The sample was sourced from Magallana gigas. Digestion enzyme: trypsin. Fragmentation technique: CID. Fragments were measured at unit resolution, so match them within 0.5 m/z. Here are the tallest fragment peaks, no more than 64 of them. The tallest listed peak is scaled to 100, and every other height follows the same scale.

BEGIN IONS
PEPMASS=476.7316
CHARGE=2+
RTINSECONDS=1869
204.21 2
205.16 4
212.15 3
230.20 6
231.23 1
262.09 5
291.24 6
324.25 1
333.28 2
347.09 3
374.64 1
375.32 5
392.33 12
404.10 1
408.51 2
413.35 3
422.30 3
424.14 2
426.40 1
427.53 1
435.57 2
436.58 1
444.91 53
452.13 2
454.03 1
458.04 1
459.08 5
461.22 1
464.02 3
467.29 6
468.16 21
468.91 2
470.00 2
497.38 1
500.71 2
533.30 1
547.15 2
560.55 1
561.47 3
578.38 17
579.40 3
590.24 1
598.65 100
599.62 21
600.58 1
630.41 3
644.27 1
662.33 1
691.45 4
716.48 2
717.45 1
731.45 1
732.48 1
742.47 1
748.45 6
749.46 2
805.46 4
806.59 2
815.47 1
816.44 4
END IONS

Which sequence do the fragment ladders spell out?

The uncharged mass of the precursor at m/z 476.7316 (2+) is 951.449 Da.

y fragments, read from the C-terminus, starting with one water and one proton (19.018):
y(n) 291.24: +272.22 = an unresolved gap
y(n) 392.33: +101.09 = T
y(n) 578.38: +186.05 = W
y(n) 691.45: +113.07 = L/I
y(n) 748.45: +57.00 = G
y(n) 805.46: +57.01 = G
From the final y ion to the whole peptide (MH+): 147.00 = a mass that would fit F, or M(+15.99)

Start at 1.007 (a proton) and follow the b series from the N-terminus:
b2 205.16: +204.15 = maybe C + T, or F + G, or G + M(+15.99); order not shown
b3 262.09: +56.93 = G

The steps fix {147.00}GGLWT{272.22}, where a mass stands for residues that they leave open. L is written for L/I.

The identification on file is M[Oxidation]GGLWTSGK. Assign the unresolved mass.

The gap of 147.00 is M[Oxidation], calculated 147.035.
The gap of 272.22 is SGK, calculated 272.148.
Its calculated mass is 951.448 Da, and the precursor gives 951.449.

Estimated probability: 99%
Assigned peaks: {"205.16": "b2", "262.09": "b3", "291.24": "y3", "392.33": "y4", "578.38": "y5", "579.40": "y5 iso1", "691.45": "y6", "748.45": "y7", "805.46": "y8", "806.59": "y8 iso1"}